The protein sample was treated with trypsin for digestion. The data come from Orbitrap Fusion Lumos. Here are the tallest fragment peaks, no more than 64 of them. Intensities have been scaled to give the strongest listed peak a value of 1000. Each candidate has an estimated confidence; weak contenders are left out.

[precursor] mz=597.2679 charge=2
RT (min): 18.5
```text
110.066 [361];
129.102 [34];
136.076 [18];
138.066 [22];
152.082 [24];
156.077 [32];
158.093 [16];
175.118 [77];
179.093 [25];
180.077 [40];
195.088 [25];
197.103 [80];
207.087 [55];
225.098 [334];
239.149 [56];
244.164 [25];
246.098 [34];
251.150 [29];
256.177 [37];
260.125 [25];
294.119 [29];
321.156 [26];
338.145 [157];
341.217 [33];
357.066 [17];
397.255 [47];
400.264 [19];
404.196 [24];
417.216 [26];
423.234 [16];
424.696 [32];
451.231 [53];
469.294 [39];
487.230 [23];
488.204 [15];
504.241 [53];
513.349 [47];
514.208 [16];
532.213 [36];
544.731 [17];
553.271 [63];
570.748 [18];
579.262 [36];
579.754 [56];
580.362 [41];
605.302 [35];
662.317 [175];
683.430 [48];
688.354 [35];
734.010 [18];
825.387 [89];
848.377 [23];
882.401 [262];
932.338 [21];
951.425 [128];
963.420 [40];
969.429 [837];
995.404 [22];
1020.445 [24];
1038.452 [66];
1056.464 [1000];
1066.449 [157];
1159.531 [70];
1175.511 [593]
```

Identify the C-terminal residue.
Arginine [R].

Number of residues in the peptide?
12 residues.

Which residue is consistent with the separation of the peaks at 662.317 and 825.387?
The distance between the peaks is 163.070, which fits the residue mass of tyrosine (Y), 163.063.

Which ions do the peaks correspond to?
175.118 y1+ +R; 417.216 y4+ +GGQ; 605.302 y6+ +TS; 662.317 y7+ +G; 825.387 y8+ +Y; 882.401 y9+ +G; 969.429 y10+ +S; 1056.464 y11+ +S; 225.098 b2+ +HS; 532.213 b5+ +SGY; 158.093 y1-NH3+; 487.230 y5-NH3+; 951.425 y10-H2O+; 1038.452 y11-H2O+; 207.087 b2-H2O+; 294.119 b3-H2O+; 514.208 b5-H2O+; 197.103 a2+; 136.076 immonium Y

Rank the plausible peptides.
HSSGYGTSGGQR, 0.99

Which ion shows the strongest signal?
The ion y11+ accounts for m/z 1056.464: the last 11 residues (SSGYGTSGGQR), charge 1+.

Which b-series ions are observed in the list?
b2 and b5.

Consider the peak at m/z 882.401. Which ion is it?
m/z 882.401 = y9+; the last 9 residues (GYGTSGGQR), charge 1+.

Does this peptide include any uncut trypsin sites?
None.